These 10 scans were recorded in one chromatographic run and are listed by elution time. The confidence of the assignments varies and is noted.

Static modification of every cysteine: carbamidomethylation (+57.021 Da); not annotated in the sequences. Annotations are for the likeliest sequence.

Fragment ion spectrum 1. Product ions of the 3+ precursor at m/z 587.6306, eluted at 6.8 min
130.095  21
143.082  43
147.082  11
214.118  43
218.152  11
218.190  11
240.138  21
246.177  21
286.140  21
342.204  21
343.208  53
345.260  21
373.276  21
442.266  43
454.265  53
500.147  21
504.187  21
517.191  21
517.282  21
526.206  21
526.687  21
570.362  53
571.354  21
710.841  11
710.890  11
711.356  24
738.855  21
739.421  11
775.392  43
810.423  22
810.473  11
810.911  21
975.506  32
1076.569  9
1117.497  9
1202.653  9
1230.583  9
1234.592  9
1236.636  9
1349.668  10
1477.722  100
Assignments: 975.51 = y10, 1076.57 = y11 +T, 738.86 = y16 2+, 143.08 = b2 +AA, 214.12 = b3 +A
Best candidate: AAAAGANSATGAGAKDDLTK (90%)
Calculated mass: 1759.8701 Da
Bonds covered: 5 of 19
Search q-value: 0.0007

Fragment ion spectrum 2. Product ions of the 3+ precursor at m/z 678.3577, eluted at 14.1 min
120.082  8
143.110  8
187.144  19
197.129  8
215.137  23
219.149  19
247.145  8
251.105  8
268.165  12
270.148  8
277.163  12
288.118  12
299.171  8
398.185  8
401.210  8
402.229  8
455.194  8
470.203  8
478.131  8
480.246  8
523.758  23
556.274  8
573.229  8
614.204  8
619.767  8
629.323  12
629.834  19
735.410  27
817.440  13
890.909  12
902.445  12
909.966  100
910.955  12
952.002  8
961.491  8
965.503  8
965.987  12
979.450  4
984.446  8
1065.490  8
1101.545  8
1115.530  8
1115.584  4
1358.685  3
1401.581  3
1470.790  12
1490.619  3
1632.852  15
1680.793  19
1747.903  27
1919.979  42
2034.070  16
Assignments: 1101.55 = y10, 629.32 = y11 2+ +R, 735.41 = y13 2+ +LV, 1632.85 = y14 +Y, 1747.90 = y15 +D, 909.97 = y16 2+ +A, 1919.98 = y17 +T, 215.14 = b2 +LT, 401.21 = b4 +AD, 197.13 = b2-H2O, 268.17 = b3-H2O, 187.14 = a2, 288.12 = int TAD
Best candidate: LTADYLVRPANDVSNKEK (90%)
Calculated mass: 2032.0589 Da
Bonds covered: 7 of 17
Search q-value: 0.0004

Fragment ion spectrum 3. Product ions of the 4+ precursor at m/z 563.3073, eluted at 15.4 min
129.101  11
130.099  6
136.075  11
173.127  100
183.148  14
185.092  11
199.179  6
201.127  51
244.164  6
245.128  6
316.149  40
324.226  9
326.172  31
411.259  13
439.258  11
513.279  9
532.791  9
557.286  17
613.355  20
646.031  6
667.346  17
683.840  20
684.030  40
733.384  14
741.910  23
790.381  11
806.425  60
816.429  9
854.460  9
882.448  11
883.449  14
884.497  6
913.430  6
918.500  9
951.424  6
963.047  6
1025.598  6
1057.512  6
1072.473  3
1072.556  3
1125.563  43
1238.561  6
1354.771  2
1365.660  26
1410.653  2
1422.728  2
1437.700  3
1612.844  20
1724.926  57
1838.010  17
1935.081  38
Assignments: 1025.60 = y8, 613.36 = y10 2+ +SL, 1354.77 = y11 +E, 741.91 = y12 2+ +Q, 806.43 = y13 2+ +E, 1724.93 = y14 +I, 1838.01 = y15 +L, 1935.08 = y16 +P, 684.03 = y17 3+ +D, 513.28 = y17 4+, 201.13 = b2 +SL, 316.15 = b3 +D, 733.38 = y12-NH3 2+, 854.46 = y14-NH3 2+, 173.13 = a2, 324.23 = int PLI, 326.17 = int LDP, 439.26 = int LDPL
Best candidate: SLDPLIEQESLTHKEQVKR (99%)
Calculated mass: 2249.2016 Da
Bonds covered: 9 of 18
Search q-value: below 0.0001

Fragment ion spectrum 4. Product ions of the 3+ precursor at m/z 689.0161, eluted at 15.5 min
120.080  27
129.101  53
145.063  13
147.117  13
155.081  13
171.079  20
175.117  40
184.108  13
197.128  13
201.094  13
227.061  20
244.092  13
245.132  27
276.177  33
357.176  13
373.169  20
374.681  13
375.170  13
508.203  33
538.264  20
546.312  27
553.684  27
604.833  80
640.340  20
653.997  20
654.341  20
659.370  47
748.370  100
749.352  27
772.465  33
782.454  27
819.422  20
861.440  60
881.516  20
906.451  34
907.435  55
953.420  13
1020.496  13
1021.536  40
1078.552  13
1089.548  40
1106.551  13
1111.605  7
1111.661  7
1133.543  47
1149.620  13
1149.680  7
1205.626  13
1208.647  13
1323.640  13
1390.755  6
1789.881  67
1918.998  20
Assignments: 175.12 = y1 +R, 748.37 = y6, 374.68 = y6 2+, 861.44 = y7 +L, 1089.55 = y9 +EV, 1323.64 = y11 +AY, 1789.88 = y15, 120.08 = imm. F
Best candidate: FKEISHAYEVLSDDQKR (90%)
Calculated mass: 2064.0276 Da
Bonds covered: 6 of 16
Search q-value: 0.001

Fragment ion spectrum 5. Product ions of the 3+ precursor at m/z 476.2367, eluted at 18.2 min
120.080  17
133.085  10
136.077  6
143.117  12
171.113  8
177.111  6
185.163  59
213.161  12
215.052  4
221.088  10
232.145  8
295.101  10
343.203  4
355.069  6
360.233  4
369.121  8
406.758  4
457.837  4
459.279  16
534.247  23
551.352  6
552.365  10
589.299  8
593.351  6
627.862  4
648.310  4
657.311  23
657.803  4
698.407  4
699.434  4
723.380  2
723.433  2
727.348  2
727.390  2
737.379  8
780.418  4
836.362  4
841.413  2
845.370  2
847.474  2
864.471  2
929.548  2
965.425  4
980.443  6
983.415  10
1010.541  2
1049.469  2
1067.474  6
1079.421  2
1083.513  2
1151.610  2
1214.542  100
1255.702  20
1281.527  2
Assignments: 232.15 = y2 +GR, 589.30 = y5 +NKD, 980.44 = y8 +DEF, 1067.47 = y9 +S, 534.25 = y9 2+, 1214.54 = y10 +F, 657.31 = y11 2+ +V, 213.16 = b2 +LV, 360.23 = b3 +F, 1049.47 = y9-H2O, 648.31 = y11-H2O 2+, 185.16 = a2, 120.08 = imm. F
Best candidate: LVFSDEFNKDGR (99%)
Calculated mass: 1425.6888 Da
Bonds covered: 6 of 11
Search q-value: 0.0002

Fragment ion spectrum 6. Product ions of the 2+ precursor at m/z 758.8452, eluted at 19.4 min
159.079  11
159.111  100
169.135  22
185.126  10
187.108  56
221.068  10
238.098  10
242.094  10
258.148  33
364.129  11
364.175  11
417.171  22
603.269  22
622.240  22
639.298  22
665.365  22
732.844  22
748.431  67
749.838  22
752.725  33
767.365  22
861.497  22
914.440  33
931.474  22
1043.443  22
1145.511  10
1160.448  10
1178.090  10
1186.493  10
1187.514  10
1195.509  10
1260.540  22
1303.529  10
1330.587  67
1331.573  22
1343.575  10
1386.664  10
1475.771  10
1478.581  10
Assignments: 639.30 = y5, 767.37 = y6 +Q, 914.44 = y7 +F, 1330.59 = y11, 187.11 = b2 +SV, 258.15 = b3 +A, 603.27 = b6 +DTE, 159.11 = a2, 749.84 = p-H2O 2+
Best candidate: SVADTEFQESFEK (90%)
Calculated mass: 1515.6729 Da
Bonds covered: 5 of 12
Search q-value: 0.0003

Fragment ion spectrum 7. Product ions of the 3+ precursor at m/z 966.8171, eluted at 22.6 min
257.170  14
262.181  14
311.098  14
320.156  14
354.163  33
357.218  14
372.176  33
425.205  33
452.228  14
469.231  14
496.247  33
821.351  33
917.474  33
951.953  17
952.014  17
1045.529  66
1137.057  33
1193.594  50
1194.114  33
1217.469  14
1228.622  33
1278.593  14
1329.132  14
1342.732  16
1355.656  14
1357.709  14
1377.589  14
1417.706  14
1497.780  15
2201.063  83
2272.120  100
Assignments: 917.47 = y8, 1045.53 = y9 +Q, 2201.06 = y20, 2272.12 = y21 +A, 1228.62 = y23 2+ +AL, 372.18 = b3 +EIE, 354.16 = b3-H2O, 425.21 = b4-H2O, 496.25 = b5-H2O
Best candidate: EIEAALAGQNGDVTLEEIQPTKSEAER (60%); something unlisted (40%)

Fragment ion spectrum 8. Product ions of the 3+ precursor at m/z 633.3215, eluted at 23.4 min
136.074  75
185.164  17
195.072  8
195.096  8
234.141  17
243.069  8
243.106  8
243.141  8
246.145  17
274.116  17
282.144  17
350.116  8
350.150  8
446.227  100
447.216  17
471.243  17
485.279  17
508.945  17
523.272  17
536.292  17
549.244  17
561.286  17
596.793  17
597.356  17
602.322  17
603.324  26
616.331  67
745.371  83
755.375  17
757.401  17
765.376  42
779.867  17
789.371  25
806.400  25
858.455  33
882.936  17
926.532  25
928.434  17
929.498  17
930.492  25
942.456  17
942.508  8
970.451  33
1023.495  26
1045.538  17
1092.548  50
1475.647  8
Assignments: 234.14 = y2 +SK, 446.23 = y4 +PD, 616.33 = y6 +GI, 745.37 = y7 +E, 858.46 = y8 +L, 929.50 = y9 +A, 1092.55 = y10 +Y, 806.40 = b7, 789.37 = b7-NH3, 1023.50 = b9-NH3, 185.16 = a2, 136.07 = imm. Y
Best candidate: LVTTNNYYALEGIPDSK (90%)
Calculated mass: 1896.9469 Da
Bonds covered: 7 of 16
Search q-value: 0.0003

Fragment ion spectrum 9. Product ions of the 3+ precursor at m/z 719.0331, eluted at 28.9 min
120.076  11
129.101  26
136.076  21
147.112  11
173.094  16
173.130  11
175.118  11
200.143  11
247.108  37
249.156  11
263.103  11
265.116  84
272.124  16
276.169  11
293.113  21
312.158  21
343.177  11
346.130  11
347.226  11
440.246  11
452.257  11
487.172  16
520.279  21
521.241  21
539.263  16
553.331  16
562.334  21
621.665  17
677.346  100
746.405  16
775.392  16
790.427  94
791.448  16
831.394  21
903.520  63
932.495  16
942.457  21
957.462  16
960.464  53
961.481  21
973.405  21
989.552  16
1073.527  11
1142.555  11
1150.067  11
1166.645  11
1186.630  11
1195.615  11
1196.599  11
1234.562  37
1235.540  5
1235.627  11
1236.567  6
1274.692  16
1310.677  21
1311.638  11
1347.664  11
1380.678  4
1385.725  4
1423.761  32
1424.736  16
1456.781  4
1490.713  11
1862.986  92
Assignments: 147.11 = y1 +K, 347.23 = y3 +SL, 677.35 = y6 +DNT, 790.43 = y7 +L, 903.52 = y8 +L, 452.26 = y8 2+, 1195.62 = y10 +YE, 1862.99 = y16, 621.67 = y16 3+, 293.11 = b2 +EY, 960.46 = b8, 129.10 = y1-H2O, 942.46 = b8-H2O, 1234.56 = b10-H2O, 1235.54 = b10-NH3, 1347.66 = b11-H2O, 265.12 = a2, 440.25 = int PDVK, 553.33 = int PDVKL, 136.08 = imm. Y
Best candidate: EYPDVKLDYELLDNTSLK (90%)
Calculated mass: 2154.0732 Da
Bonds covered: 7 of 17
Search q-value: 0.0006

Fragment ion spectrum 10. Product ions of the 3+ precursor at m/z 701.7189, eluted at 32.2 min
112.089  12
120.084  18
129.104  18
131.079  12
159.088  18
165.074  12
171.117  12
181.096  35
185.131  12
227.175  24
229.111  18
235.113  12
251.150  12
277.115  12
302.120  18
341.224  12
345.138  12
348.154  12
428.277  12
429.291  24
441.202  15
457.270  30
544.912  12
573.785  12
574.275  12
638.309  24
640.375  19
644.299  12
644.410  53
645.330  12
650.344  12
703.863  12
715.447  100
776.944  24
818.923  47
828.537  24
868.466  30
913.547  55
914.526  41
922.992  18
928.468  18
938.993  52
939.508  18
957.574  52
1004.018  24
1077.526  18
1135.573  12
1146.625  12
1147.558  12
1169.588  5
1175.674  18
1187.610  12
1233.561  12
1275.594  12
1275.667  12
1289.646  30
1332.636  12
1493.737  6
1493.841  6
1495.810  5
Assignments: 644.41 = y6, 715.45 = y7 +A, 828.54 = y8 +L, 957.57 = y9 +E, 1175.67 = y11 +FA, 938.99 = y17 2+, 227.18 = b2 +IL, 928.47 = b8, 573.79 = b10 2+ +FA, 638.31 = b11 2+ +E, 348.15 = int FAE, 120.08 = imm. F
Best candidate: ILSQDKDQFAELAVSAVLR (90%)
Calculated mass: 2102.1372 Da
Bonds covered: 6 of 18
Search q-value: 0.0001

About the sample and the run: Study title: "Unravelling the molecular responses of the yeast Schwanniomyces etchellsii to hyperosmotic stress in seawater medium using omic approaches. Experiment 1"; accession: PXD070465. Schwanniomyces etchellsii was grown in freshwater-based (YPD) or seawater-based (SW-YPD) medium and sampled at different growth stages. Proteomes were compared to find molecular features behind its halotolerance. Sample conditions: organism: Schwanniomyces etchellsii; strain: CECT 11406; material: yeast cells. The enzyme used for digestion was trypsin. Instrument for these spectra: TripleTOF 6600+.